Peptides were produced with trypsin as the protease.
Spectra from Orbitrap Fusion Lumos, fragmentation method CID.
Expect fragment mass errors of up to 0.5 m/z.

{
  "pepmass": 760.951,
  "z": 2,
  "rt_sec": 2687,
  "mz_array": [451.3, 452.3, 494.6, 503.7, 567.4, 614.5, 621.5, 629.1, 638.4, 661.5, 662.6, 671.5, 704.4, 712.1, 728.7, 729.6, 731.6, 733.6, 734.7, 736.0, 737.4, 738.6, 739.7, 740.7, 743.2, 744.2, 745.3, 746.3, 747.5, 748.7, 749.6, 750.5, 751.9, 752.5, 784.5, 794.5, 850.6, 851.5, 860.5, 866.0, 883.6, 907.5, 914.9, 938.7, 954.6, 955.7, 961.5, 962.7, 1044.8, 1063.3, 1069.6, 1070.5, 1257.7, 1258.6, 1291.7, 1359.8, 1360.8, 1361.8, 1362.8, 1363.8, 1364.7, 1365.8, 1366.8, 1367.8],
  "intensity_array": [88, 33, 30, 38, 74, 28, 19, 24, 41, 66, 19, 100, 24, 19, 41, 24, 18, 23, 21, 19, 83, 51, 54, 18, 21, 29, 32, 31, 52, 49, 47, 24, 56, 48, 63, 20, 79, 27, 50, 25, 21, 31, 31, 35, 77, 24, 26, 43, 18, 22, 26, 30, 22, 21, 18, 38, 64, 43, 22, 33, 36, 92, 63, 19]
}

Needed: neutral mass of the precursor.
1519.887 Da, from (m/z − 1.00728) × 2.

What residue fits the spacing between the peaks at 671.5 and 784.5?
The observed gap, 113.0, agrees with the residue mass of leucine or isoleucine (L/I), 113.1.

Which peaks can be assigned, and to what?
| m/z | ion |
|---|---|
| 451.3 | y1 +K[+304.2071] |
| 614.5 | y2 +Y |
| 671.5 | y3 +G |
| 784.5 | y4 +I |
| 883.6 | y5 +V |
| 954.6 | y6 +A |
| 1069.6 | y7 +D |
| 567.4 | b2 +[+304.2071]-FD |
| 638.4 | b3 +A |
| 737.4 | b4 +V |
| 850.6 | b5 +I |
| 907.5 | b6 +G |
| 1070.5 | b7 +Y |
| 751.9 | p-H2O²⁺ |
| 851.5 | b5 13C |
| 955.7 | y6 13C |

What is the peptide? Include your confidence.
{"[+304.2071]-FDAVIGYK[+304.2071]": "99%"}

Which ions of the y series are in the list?
y1, y2, y3, y4, y5, y6 and y7.

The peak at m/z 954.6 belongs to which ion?
m/z 954.6, ion y6, the last 6 residues (AVIGYK), charge 1+.

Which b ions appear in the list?
b2, b3, b4, b5, b6 and b7.

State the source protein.
Estradiol 17-beta-dehydrogenase 11 (HSD17B11, Q8NBQ5), residues 289 to 296.